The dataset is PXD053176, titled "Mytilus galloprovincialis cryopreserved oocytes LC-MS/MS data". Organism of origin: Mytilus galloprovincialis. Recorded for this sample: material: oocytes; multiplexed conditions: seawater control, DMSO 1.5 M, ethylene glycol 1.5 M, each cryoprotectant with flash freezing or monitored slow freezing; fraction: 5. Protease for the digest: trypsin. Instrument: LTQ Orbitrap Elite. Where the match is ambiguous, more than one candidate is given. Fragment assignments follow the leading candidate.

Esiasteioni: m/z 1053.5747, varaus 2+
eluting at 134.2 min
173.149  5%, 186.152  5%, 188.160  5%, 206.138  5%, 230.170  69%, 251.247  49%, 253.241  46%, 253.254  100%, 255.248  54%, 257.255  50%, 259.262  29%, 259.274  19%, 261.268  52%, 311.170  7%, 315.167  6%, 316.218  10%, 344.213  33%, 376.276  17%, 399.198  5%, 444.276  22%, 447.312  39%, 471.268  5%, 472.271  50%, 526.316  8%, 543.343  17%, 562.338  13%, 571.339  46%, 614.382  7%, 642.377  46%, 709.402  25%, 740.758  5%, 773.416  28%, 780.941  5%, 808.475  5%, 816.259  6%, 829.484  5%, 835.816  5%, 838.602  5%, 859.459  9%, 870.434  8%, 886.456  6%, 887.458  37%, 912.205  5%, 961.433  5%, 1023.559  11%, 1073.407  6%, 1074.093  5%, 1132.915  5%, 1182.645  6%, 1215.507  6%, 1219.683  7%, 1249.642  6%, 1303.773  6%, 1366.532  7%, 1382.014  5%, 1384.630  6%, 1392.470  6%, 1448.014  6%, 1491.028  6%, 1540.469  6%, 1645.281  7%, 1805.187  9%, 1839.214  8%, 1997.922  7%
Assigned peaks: 376.276 is y1 +K(tmt), 447.312 is y2 +A, 562.338 is y3 +D, 709.402 is y4 +F, 808.475 is y5 +V, 1023.559 is y7 +NT, 1219.683 is y9 +PV, 344.213 is b1 +(tmt)-N, 472.271 is b2 +Q, 571.339 is b3 +V, 642.377 is b4 +A, 773.416 is b5 +M, 887.458 is b6 +N, 870.434 is b6-17, 316.218 is a1, 444.276 is a2, 543.343 is a3, 614.382 is a4, 859.459 is a6, 311.170 is int(NPV), 315.167 is int(VNT), 230.170 is whole tag
Putative peptide: (tmt)-NQVAMNPVNTVFDAK(tmt)
Conf.: 0.99
Modifications: a TMT 6/10/11-plex tag on the N-terminus and a TMT 6/10/11-plex tag on K15; Formula: C87[13C]8H154N22[15N]2O27S; Mass error: +0.2 ppm; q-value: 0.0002; Order not fixed by the main ion series: P7-V8, N9-T10